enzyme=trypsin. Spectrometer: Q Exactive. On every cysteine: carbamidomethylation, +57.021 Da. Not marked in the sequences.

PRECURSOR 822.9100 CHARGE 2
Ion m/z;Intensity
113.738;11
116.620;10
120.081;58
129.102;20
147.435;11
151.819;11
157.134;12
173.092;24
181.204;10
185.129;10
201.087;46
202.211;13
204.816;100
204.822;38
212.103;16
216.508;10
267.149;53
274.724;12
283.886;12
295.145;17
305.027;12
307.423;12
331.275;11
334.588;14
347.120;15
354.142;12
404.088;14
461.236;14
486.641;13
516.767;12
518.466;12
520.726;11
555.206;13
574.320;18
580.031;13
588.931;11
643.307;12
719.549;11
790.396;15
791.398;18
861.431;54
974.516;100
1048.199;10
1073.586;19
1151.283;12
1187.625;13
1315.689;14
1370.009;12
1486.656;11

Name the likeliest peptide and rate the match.
AEEGANVLATDINAEK
Match probability: 99%

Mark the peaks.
[(129.10, "y1-H2O+"), (173.09, "a2+"), (201.09, "b2+"), (461.24, "y4+"), (555.21, "b6-NH3+"), (574.32, "y5+"), (790.40, "y7+"), (861.43, "y8+"), (974.52, "y9+"), (1073.59, "y10+"), (1187.63, "y11+"), (1315.69, "y13+")]

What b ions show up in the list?
b2.

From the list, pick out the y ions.
y4, y5, y7, y8, y9, y10, y11 and y13.

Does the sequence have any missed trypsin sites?
Missed sites: 0.